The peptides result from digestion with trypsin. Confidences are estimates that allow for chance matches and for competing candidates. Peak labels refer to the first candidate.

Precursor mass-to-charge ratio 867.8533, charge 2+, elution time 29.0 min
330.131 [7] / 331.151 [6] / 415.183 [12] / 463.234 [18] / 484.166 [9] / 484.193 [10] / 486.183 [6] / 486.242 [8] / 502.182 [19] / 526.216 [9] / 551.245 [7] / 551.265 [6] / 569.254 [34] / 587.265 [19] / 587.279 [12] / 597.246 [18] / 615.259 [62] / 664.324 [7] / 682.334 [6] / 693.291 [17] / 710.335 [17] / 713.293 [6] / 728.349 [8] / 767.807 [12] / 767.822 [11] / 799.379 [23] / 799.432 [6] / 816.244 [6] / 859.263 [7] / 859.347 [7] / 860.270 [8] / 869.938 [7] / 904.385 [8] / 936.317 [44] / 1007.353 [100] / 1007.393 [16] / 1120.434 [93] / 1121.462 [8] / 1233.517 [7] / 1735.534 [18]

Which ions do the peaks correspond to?
y4 at 463.234, y6 +DD at 693.291, y7 +Y[Phospho] at 936.317, y8 +A at 1007.353, y9 +I at 1120.434, y10 +I at 1233.517, y13^2 +EDG at 767.807, b3 +EAE at 330.131, b5 +DG at 502.182, b6 +I at 615.259, b7 +I at 728.349, b8 +A at 799.379, b5-H2O at 484.166, b6-H2O at 597.246, b7-H2O at 710.335, a6 at 587.265, precursor-NH3^2 at 859.347, int(EDGI) at 415.183

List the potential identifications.
EAEDGIIAY[Phospho]DDC[Carbamidomethyl]GVK, confident

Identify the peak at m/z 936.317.
The ion y7 gives the peak at m/z 936.317; it corresponds to the last 7 residues (YDDCGVK), charge 1+.

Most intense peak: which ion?
The peak at m/z 1007.353 is assigned to y8, which represents the last 8 residues (AYDDCGVK), charge 1+.

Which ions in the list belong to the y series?
y4, y6, y7, y8, y9, y10 and y13.

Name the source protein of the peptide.
Cold shock domain-containing protein E1 (CSDE1, O75534), residues 453 to 467.